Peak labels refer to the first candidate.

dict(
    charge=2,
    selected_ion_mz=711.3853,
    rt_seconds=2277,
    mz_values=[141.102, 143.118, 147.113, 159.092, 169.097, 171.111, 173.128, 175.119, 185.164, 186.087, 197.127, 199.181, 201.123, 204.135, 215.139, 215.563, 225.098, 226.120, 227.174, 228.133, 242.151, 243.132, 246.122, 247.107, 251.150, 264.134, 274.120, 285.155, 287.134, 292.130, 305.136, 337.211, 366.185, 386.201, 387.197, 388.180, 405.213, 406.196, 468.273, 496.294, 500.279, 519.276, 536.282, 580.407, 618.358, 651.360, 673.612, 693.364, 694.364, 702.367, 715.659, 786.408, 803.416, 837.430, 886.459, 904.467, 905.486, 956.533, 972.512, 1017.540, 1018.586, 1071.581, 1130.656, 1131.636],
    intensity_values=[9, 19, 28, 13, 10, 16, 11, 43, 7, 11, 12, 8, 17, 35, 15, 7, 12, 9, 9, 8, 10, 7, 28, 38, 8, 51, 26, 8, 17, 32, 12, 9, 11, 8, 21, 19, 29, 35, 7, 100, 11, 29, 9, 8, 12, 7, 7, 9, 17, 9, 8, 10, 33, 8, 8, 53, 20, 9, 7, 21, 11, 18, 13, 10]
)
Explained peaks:
904.467 y(9)
264.134 a(2)
406.196 y(4)
204.135 y(2)
803.416 y(8)
292.130 b(2)
405.213 b(3)
519.276 y(5)
147.113 y(1)
274.120 b(2)-18
1017.540 y(10)
387.197 b(3)-18
388.180 b(3)-17
201.123 int LS
287.134 int TGQ
215.139 int LT
1130.656 y(11)
197.127 int LT-18
618.358 y(6)
186.087 int GQ
173.128 int LS-28
500.279 b(4)-18
786.408 b(7)-18
227.174 int LL
702.367 precursor-18^2+
228.133 int QV
285.155 int GQV
386.201 int TGQV
886.459 b(8)-17
199.181 int LL-28
Candidates, best first:
  QYLLTGQVLSDGK, 99%
Chemical formula: C63H104N16O21
Precursor mass error: -0.1 ppm
Matched intensity: 53%
Bonds covered: 9 of 12
Protein match: Metalloproteinase inhibitor 4 (TIMP4, Q99727)
Measured neutral mass: 1420.756 Da

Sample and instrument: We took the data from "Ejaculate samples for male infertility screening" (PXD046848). Taxonomy: Homo sapiens. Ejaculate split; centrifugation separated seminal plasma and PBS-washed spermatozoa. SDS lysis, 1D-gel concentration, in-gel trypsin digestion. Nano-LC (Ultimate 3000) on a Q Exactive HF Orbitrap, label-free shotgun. Conditions of this sample: material: whole ejaculate; clinical group: healthy normozoospermic fertile. Protease used: trypsin. The spectra were recorded on Q Exactive HF.